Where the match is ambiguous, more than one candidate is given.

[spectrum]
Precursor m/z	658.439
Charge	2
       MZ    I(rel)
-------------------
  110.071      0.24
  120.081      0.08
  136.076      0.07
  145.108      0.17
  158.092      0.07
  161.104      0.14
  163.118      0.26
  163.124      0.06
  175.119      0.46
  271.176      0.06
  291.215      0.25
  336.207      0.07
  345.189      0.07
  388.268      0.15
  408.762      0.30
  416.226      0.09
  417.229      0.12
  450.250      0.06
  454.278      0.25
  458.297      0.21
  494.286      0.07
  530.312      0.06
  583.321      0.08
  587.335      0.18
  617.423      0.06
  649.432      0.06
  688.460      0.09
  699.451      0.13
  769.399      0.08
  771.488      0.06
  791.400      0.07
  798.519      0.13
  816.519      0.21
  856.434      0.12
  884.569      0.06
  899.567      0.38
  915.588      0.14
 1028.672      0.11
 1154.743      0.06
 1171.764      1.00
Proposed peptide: (+144.10)-K(+144.10)TVAQVLIR (99%)
Modified residues: an iTRAQ 4-plex tag on the N-terminus and an iTRAQ 4-plex tag on K1; Formula: C54[13C]6H110N16[15N]2O14; Monoisotopic mass: 1314.8591 Da; Explained intensity: 41%; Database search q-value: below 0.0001; From protein: Aldo-keto reductase family 1 member B7 (Akr1b7, P21300); Order taken from the database: none
Ions assigned: 175.119 is y1 +R | 699.451 is y6 | 798.519 is y7 +V | 899.567 is y8 +T | 617.423 is b3 +(+144.10)-K(+144.10)TV | 688.460 is b4 +A | 816.519 is b5 +Q | 408.762 is b5^2 | 915.588 is b6 +V | 458.297 is b6^2 | 1028.672 is b7 +L | 158.092 is y1-NH3 | 271.176 is y2-NH3 | 649.432 is parent-H2O^2 | 145.108 is whole tag

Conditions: Species of origin: Mus musculus. Sample details: material: sperm; itraq mix: Cmtm4 knockout and wild type. Digested with trypsin. The mass spectrometer used for acquisition was Q Exactive.